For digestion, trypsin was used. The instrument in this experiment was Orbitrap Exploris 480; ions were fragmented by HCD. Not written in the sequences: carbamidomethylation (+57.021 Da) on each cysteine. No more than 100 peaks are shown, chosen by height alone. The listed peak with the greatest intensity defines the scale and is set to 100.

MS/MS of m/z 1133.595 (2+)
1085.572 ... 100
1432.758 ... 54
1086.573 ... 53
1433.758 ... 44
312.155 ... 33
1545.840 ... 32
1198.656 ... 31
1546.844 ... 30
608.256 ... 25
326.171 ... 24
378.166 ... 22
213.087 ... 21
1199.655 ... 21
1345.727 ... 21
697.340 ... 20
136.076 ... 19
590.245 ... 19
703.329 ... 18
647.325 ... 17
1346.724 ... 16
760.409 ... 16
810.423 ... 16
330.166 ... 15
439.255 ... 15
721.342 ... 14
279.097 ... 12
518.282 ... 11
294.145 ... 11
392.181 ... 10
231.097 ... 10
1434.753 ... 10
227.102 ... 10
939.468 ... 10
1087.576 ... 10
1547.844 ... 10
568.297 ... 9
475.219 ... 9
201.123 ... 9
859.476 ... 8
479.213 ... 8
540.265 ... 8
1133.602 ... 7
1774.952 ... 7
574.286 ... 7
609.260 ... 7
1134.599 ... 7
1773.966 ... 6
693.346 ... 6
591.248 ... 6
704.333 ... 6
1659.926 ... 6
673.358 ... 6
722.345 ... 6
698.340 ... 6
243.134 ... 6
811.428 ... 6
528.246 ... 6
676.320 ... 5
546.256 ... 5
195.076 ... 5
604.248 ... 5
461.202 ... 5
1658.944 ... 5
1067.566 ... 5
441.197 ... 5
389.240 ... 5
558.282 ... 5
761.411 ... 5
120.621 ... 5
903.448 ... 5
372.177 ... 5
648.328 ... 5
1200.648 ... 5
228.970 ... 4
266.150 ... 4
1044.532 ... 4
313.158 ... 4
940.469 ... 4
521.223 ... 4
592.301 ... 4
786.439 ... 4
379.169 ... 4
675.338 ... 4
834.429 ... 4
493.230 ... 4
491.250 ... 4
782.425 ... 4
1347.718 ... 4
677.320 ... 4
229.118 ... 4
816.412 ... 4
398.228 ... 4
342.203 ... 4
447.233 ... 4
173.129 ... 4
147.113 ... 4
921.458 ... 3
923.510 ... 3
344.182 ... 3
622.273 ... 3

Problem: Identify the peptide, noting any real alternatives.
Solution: ETVYDIISFIPEVIEELEK (high)

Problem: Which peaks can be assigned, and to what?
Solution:
136.076 Imm-Y
147.113 y1
173.129 int TV-CO
201.123 int TV
213.087 b2-H2O
227.102 int PE
229.118 int DI
231.097 b2
243.134 int IE
279.097 int YD
312.155 b3-H2O
313.158 b3-H2O isotope
326.171 int PEV
330.166 b3
342.203 int DII
372.177 int IEE
378.166 int VYD
379.169 int VYD isotope
389.240 y3
392.181 int YDI
439.255 int IPEV
475.219 b4-H2O
479.213 int TVYD
491.250 int VYDI
493.230 b4
518.282 y4
568.297 int PEVIE
590.245 b5-H2O
591.248 b5-H2O isotope
608.256 b5
609.260 b5 isotope
647.325 y5
648.328 y5 isotope
693.346 a6
697.340 int PEVIEE
698.340 int PEVIEE isotope
703.329 b6-H2O
704.333 b6-H2O isotope
721.342 b6
722.345 b6 isotope
760.409 y6
761.411 y6 isotope
816.412 b7-H2O
834.429 b7
859.476 y7
903.448 b8-H2O
921.458 b8
1067.566 y9-H2O
1085.572 y9
1086.573 y9 isotope
1087.576 y9 2nd isotope
1198.656 y10
1199.655 y10 isotope
1345.727 y11
1346.724 y11 isotope
1347.718 y11 2nd isotope
1432.758 y12
1433.758 y12 isotope
1434.753 y12 2nd isotope
1545.840 y13
1546.844 y13 isotope
1547.844 y13 2nd isotope
1773.966 y15